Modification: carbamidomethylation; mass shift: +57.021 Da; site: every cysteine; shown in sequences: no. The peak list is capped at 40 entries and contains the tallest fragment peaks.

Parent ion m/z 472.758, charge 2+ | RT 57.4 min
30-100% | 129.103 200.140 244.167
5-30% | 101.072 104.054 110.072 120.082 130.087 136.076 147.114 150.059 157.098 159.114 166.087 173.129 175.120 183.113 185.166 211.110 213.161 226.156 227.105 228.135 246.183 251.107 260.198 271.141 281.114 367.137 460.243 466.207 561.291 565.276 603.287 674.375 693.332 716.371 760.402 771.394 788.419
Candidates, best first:
* GVNLTTDPK, confident
Theoretical neutral mass: 943.4975 Da
Explained intensity: 60%
Bond coverage: 6 of 8
Specificity: one end was not made by the enzyme
Order not fixed by the main ion series: G1-V2, T6-D7
Peak annotations: a2 = 129.103, y1-NH3 = 130.087, y1 = 147.114, b2 = 157.098, int. NL-CO = 200.140, y2-H2O = 226.156, int. NL = 228.135, y2 = 244.167, b3 = 271.141, y4 = 460.243, y5 = 561.291, y6 = 674.375, y7-NH3 = 771.394, y7 = 788.419

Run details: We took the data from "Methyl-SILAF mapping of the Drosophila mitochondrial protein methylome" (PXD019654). Derived from Drosophila melanogaster. Enzyme used for proteolysis: trypsin. The data were collected using HCD fragmentation.